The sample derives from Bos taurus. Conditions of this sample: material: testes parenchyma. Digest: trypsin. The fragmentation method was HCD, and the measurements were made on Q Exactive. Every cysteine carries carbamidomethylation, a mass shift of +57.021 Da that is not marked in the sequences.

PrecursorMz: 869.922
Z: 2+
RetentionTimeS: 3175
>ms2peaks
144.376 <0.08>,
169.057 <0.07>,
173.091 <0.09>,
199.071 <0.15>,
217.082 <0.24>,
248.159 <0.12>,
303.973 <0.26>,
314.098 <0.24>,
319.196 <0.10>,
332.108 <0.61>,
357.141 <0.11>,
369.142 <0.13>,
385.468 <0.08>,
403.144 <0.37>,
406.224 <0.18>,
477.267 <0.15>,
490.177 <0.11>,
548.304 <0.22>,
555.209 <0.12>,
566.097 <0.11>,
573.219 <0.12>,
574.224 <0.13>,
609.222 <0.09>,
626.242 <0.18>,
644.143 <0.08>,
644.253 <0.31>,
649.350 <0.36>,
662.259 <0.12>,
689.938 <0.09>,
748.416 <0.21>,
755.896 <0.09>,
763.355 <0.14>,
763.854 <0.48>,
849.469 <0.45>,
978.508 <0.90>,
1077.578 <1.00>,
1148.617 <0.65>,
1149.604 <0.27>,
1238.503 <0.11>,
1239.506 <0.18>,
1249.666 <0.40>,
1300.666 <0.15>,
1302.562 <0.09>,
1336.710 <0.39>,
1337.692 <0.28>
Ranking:
- DTDASTAVETVTAASATK (confidence 99%)
Elemental formula: C70H119N19O32 | Explained intensity: 69%
Fragment matches: y2 at 248.16; y3 at 319.20; y4 at 406.22; y5 at 477.27; y6 at 548.30; y7 at 649.35; y8 at 748.42; y9 at 849.47; y10 at 978.51; y11 at 1077.58; y12 at 1148.62; y13 at 1249.67; y14 at 1336.71; b2 at 217.08; b3 at 332.11; b4 at 403.14; b5 at 490.18; b7 at 662.26; b2-H2O at 199.07; b3-H2O at 314.10; b6-H2O at 573.22; b7-H2O at 644.25; int(TA) at 173.09